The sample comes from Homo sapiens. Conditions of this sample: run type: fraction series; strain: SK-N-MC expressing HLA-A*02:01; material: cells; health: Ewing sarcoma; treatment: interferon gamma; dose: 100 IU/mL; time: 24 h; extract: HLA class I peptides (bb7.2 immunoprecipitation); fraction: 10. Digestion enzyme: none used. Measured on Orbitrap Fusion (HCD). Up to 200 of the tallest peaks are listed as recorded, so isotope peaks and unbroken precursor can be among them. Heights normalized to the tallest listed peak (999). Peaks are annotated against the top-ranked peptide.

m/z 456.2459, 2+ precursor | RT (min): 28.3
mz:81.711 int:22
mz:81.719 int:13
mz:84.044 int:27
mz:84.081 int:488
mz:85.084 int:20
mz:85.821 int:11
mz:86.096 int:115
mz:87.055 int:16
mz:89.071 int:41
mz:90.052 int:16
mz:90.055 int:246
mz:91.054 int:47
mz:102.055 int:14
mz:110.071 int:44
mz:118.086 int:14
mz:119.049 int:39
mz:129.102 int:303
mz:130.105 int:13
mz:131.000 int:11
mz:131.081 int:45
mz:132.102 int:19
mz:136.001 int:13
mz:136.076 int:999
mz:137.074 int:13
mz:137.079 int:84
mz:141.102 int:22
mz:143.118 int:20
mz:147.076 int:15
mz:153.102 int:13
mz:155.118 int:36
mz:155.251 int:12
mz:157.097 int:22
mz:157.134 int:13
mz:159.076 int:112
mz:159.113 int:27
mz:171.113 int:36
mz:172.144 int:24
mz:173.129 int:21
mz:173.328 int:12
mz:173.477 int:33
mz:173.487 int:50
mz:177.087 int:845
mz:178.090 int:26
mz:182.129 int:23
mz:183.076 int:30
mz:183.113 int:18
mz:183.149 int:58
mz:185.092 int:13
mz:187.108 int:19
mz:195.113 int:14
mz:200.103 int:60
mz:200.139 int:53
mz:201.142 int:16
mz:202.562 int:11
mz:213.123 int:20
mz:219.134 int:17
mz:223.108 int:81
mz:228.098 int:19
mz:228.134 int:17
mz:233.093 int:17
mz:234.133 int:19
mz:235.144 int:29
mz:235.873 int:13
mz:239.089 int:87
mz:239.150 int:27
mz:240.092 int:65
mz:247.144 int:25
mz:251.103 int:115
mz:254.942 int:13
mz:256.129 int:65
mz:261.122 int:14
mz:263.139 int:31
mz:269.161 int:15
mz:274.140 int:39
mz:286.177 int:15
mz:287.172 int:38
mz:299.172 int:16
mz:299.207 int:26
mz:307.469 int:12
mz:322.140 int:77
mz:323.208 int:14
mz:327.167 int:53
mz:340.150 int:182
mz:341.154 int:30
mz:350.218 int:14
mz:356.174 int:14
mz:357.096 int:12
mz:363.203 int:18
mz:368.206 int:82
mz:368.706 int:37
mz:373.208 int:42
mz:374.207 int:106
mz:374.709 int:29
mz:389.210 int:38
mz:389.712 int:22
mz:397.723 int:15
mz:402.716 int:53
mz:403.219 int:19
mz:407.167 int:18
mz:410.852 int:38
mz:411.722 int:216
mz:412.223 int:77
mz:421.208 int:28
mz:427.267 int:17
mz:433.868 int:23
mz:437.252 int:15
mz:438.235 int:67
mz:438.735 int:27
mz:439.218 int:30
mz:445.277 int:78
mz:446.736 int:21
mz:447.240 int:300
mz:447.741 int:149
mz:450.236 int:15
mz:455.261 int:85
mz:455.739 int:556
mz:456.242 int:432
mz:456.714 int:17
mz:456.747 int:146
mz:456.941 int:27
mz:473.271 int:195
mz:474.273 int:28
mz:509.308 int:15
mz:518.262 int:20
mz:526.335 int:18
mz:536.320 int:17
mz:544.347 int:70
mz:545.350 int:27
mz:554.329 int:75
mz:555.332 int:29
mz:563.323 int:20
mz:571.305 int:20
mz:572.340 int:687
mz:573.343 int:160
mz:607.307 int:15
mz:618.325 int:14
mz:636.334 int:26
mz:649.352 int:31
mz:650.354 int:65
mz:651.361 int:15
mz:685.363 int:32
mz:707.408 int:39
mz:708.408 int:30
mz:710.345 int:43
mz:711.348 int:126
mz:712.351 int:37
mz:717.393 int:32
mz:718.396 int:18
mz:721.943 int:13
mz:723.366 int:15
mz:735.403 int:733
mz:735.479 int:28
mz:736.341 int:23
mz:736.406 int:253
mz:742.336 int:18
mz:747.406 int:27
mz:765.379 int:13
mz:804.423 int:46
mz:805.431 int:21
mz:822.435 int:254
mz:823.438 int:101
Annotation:
imm K-17: 84.081
imm K-17 M+1: 85.084
y1: 90.055
imm Y: 136.076
imm Y M+1: 137.079
y2-18: 159.076
internal SV-28: 159.113
a2: 172.144
y2: 177.087
y2 M+1: 178.090
b2-18: 182.129
b2-17: 183.113
internal SV: 187.108
b2: 200.139
b2 M+1: 201.142
internal YS-28: 223.108
b5-18(2+): 228.134
internal YS-18: 233.093
internal VY-28: 235.144
internal YS: 251.103
internal SSV-18: 256.129
internal VY: 263.139
b3-18: 269.161
internal SSV: 274.140
internal SVV: 286.177
b3: 287.172
y3-18: 322.140
y3: 340.150
y3 M+1: 341.154
b7(2+): 368.206
b7(2+) M+1: 368.706
internal SSVV: 373.208
b4: 374.207
b8-18(2+): 402.716
b8-18(2+) M+1: 403.219
b8(2+): 411.722
b8(2+) M+1: 412.223
y4-18: 421.208
y4: 439.218
a5: 445.277
p-18(2+): 447.240
p-18(2+) M+1: 447.741
p(2+): 456.242
p(2+) M+1: 456.747
b5: 473.271
b5 M+1: 474.273
a6: 544.347
a6 M+1: 545.350
b6-18: 554.329
b6-18 M+1: 555.332
b6: 572.340
b6 M+1: 573.343
y6-18: 607.307
a7: 707.408
a7 M+1: 708.408
b7-18: 717.393
b7-18 M+1: 718.396
b7: 735.403
b7 M+1: 736.406
y8-18: 765.379
b8-18: 804.423
b8-18 M+1: 805.431
b8: 822.435
b8 M+1: 823.438
Top candidate: KASSVVYSA (confident, 99%)
PTMs: none
Calculated mass: 910.4760 Da
Matched intensity: 71%
Cleavages seen: 7 of 8
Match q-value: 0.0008
Neutral mass: 910.477 Da